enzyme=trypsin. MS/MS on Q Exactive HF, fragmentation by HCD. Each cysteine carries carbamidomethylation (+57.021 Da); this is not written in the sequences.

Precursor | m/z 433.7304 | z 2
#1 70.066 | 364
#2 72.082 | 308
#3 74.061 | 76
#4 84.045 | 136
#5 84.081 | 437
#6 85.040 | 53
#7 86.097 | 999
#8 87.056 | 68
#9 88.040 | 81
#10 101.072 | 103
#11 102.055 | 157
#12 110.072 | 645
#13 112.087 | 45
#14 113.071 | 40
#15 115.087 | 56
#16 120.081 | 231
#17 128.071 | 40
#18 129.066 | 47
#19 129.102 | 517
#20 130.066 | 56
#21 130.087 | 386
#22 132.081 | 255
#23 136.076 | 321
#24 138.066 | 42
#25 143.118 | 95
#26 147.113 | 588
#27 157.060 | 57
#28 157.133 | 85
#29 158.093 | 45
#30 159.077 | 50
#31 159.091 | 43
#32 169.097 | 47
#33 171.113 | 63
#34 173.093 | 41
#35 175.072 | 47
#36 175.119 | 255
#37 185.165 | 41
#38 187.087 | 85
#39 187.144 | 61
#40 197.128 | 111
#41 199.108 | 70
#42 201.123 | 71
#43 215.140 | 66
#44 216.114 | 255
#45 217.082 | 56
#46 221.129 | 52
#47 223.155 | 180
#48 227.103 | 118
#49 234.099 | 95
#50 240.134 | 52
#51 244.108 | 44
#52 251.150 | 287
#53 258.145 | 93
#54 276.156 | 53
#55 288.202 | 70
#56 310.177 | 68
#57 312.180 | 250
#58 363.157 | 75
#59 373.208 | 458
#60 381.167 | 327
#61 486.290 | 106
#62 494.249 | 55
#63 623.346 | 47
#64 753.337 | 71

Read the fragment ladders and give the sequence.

The precursor ion at m/z 433.7304 carries charge 2+, so its neutral mass is 865.446 Da.

Take water plus a proton (19.018) as the start and read the y series from the C-terminus:
y1 147.113: +128.095 = K
y2 276.156: +129.043 = E
y3 373.208: +97.052 = P
y4 486.290: +113.082 = L/I
y5 623.346: +137.056 = H
The gap from the last y ion to the whole peptide (MH+) is 243.11, which corresponds to perhaps D + K, or G + W (order unknown)

b series, N-terminal residue first, counted from a proton (1.007):
b2 244.108: +243.101 = perhaps D + Q, or E + N, or G + W (order unknown)
b3 381.167: +137.059 = H
b4 494.249: +113.082 = L/I
The gap from the last b ion to the whole peptide (MH+, less water) is 354.19, which corresponds to a gap, left open

That gives {243.101}HLPEK; these steps do not settle the rest. Each L may be isoleucine.

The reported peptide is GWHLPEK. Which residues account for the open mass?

243.101: GW, 243.101 by calculation
Total: 865.445 Da calculated, 865.446 Da from the precursor.

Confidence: 99%
Annotation: P immonium 70.066, E-H2O immonium 84.045, K-NH3 immonium 84.081, L/I immonium 86.097, E immonium 102.055, H immonium 110.072, y1-H2O 129.102, y1-NH3 130.087, y1 147.113, W immonium 159.091, internal-PE-CO 199.108, a2 216.114, internal-HL-CO 223.155, internal-PE 227.103, b2 244.108, internal-HL 251.150, y2-H2O 258.145, y2 276.156, y5²⁺ 312.180, b3-H2O 363.157, y3 373.208, b3 381.167, y4 486.290, b4 494.249, y5 623.346